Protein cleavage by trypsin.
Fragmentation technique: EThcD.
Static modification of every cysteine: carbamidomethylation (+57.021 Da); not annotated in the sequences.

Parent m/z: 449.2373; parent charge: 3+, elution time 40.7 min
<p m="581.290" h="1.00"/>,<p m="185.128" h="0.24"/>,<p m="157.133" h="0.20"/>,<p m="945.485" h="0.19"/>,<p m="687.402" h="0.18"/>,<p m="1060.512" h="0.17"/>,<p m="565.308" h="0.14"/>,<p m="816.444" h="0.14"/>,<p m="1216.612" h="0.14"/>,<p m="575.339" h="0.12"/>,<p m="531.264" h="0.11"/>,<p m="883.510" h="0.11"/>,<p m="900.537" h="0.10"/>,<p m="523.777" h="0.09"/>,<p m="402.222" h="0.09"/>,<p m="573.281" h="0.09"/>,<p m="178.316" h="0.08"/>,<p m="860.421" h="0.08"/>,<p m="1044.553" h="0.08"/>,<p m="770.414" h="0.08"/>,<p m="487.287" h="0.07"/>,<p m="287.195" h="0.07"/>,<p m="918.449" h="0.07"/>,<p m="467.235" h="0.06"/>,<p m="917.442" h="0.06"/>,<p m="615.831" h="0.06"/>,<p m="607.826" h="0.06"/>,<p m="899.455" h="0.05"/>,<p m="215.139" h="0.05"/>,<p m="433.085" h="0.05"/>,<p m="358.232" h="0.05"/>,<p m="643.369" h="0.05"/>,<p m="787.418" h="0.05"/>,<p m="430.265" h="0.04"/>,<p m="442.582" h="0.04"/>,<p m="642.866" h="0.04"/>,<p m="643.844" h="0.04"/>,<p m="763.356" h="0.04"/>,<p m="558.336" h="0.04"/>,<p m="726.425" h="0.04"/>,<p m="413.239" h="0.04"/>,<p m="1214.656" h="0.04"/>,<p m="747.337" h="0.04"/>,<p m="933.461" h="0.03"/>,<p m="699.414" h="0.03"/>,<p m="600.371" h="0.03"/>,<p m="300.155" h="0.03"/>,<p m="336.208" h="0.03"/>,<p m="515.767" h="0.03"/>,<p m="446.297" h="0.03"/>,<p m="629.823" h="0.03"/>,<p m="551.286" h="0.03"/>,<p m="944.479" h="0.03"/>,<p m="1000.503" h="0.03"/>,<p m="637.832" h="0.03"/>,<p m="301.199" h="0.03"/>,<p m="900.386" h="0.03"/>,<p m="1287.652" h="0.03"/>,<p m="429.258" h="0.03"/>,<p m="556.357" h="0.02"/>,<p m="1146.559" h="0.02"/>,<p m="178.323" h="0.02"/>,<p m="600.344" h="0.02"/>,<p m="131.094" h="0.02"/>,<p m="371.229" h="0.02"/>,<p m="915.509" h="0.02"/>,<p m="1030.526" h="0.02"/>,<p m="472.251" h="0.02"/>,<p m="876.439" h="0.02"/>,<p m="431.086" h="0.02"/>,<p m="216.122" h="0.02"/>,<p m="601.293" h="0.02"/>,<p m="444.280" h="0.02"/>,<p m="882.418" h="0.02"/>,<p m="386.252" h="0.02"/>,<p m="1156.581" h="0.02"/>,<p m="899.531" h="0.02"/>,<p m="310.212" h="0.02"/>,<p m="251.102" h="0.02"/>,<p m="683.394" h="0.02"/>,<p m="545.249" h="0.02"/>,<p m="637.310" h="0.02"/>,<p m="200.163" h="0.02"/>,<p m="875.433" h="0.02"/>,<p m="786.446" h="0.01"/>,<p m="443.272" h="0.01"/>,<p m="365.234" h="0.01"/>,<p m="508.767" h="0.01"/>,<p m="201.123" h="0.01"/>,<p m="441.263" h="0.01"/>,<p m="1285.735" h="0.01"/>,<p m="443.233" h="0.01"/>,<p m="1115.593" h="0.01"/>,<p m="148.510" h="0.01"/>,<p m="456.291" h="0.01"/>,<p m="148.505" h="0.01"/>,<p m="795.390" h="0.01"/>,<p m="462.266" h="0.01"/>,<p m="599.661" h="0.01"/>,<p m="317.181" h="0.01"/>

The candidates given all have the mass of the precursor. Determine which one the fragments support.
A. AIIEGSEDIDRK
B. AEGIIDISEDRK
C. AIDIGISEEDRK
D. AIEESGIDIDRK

AIDIGISEEDRK, candidate C.

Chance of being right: 0.99
Peak identities: [(131.094, "z1"), (157.133, "a2"), (185.128, "b2"), (201.123, "int IS"), (287.195, "z2"), (300.155, "b3"), (317.181, "c3"), (371.229, "int IGIS"), (402.222, "z3"), (413.239, "b4"), (429.258, "c4-H"), (430.265, "c4"), (443.233, "prec-H2O+++"), (467.235, "y8++"), (487.287, "c5"), (515.767, "z9++"), (523.777, "y9++"), (531.264, "z4"), (573.281, "z10++"), (581.290, "y10++"), (600.371, "c6"), (629.823, "z11++"), (637.832, "y11++"), (687.402, "c7"), (747.337, "z6"), (763.356, "y6"), (816.444, "c8"), (860.421, "z7"), (876.439, "y7"), (917.442, "z8"), (918.449, "z8+H"), (933.461, "y8"), (944.479, "c9-H"), (945.485, "c9"), (1030.526, "z9"), (1060.512, "c10"), (1146.559, "z10+H"), (1216.612, "c11")]